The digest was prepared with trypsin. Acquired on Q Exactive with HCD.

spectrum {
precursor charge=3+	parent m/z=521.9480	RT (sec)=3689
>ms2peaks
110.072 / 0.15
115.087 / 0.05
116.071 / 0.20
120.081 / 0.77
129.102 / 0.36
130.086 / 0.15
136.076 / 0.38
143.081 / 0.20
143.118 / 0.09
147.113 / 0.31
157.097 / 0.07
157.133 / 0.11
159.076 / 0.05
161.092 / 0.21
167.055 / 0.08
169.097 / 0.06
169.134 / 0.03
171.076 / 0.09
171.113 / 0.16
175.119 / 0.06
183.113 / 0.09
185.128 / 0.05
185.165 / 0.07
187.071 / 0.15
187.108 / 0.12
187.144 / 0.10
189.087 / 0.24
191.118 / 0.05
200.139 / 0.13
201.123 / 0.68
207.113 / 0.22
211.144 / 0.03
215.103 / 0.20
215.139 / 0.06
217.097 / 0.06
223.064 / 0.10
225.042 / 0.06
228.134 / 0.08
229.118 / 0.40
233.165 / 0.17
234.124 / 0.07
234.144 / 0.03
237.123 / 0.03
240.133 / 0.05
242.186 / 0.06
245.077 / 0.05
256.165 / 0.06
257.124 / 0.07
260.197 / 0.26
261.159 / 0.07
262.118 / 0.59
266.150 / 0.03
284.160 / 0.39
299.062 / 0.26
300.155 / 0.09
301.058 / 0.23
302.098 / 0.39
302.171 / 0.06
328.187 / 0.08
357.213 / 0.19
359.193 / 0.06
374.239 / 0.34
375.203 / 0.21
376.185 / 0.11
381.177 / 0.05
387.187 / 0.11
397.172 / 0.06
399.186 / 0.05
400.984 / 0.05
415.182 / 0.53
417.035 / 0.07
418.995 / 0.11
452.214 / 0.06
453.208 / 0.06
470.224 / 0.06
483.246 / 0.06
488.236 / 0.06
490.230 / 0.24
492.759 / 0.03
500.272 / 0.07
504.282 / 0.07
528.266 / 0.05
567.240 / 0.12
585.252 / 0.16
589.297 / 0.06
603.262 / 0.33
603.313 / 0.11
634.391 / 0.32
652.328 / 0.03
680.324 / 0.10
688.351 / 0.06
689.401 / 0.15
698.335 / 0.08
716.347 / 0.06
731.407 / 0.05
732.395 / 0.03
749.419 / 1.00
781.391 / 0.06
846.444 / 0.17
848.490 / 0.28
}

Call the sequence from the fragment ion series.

The precursor sits at m/z 521.9480 with charge 3+, so the neutral mass is 1562.822 Da.

Reading the y ions from the C-terminus, with water plus a proton (19.018) as the start:
y1 147.113: +128.095 = K
y2 260.197: +113.084 = L/I
y3 374.239: +114.042 = N
y5 634.391: +260.152 = possibly F + L/I (order not shown)
y6 749.419: +115.028 = D
y7 848.490: +99.071 = V
End of the y ladder to MH+: 715.34 = a stretch of undetermined residues

From a start of one proton (1.007), the b ions read from the N-terminal end:
b2 189.087: +188.080 = possibly G + M, or S + T (order not shown)
b3 302.171: +113.084 = L/I
b4 359.193: +57.022 = G
b5 488.236: +129.043 = E
b6 603.262: +115.026 = D
b7 716.347: +113.085 = L/I

These singly charged ions give only part of the sequence: {188.080}LGEDLVD{260.152}NLK. L is written for L/I.

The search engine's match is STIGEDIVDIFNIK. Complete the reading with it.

- ST: calculated 188.080, observed 188.080
- IF: calculated 260.152, observed 260.152
Calculated mass 1562.819 Da; observed 1562.822 Da.

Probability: 99%
Peak annotations:
120.081	imm(F)
129.102	y1-H2O
130.086	y1-NH3
147.113	y1
161.092	a2
171.076	b2-H2O
189.087	b2
242.186	y2-H2O
260.197	y2
261.159	y4++
284.160	b3-H2O
300.155	IGE internal
302.098	GED internal
302.171	b3
328.187	DIV internal
357.213	y3-NH3
359.193	b4
374.239	y3
375.203	IFN internal
376.185	DIF internal
415.182	IGED internal
470.224	b5-H2O
488.236	b5
490.230	DIFN internal
504.282	y4-NH3
585.252	b6-H2O
603.262	b6
634.391	y5
688.351	a7
698.335	b7-H2O
716.347	b7
731.407	y6-H2O
732.395	y6-NH3
749.419	y6
848.490	y7